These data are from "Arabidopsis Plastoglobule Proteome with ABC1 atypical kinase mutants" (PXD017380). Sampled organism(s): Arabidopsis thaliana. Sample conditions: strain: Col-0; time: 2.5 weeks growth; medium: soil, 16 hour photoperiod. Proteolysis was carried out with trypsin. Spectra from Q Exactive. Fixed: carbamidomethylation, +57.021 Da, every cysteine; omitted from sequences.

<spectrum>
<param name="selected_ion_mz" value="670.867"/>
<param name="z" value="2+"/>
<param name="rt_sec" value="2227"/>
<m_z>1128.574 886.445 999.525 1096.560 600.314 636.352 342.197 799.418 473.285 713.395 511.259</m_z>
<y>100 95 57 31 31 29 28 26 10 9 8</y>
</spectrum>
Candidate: LVEISYYNIAR
Est. probability: 99%
Theoretical neutral mass: 1339.7136 Da
Bonds covered: 6 of 10
Measured neutral mass: 1339.719 Da
Residues whose order the peaks leave open: L1-V2, N8-R11
Peak annotations:
b3	342.197
y4	473.285
y5	636.352
y6	799.418
y7	886.445
y8	999.525
y9	1128.574